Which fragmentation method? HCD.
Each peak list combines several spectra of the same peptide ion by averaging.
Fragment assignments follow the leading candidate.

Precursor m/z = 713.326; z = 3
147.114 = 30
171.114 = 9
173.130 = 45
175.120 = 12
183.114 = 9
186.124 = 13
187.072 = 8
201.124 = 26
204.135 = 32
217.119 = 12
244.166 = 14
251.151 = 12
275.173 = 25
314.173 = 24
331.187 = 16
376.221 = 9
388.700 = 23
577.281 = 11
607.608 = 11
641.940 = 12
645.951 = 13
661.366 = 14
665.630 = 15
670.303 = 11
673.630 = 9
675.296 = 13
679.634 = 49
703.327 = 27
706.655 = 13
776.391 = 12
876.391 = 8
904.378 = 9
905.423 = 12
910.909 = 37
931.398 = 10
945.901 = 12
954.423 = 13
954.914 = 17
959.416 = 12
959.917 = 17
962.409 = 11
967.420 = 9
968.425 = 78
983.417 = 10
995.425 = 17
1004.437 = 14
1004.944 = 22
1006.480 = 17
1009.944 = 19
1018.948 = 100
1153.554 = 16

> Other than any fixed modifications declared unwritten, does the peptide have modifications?
Negative.

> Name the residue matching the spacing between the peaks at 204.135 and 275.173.
A residue mass of 71.037, that of alanine (A), matches the observed gap of 71.038.

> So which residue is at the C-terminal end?
K, that is, lysine.

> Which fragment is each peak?
173.130 [a2], 204.135 [y2], 147.114 [y1], 201.124 [b2], 275.173 [y3], 388.700 [y7^2], 1006.480 [y9], 959.917 [b18-NH3^2 M+1], 1153.554 [y10], 331.187 [y6^2], 661.366 [y6], 186.124 [y2-H2O], 959.416 [b18-NH3^2], 776.391 [y7], 577.281 [y10^2], 967.420 [b10-H2O], 183.114 [b2-H2O], 376.221 [y4]

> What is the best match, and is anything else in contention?
VTDCGGVLHCFTEDRETAGK [confident]

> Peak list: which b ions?
b2.

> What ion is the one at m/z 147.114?
m/z 147.114, ion y1, the last residue (K), charge 1+.

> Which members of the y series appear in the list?
y1, y2, y3, y4, y6, y7, y9 and y10.

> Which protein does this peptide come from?
Uncharacterized metal-dependent hydrolase YcfH (ycfH, P0AFQ7), residues 147 to 166.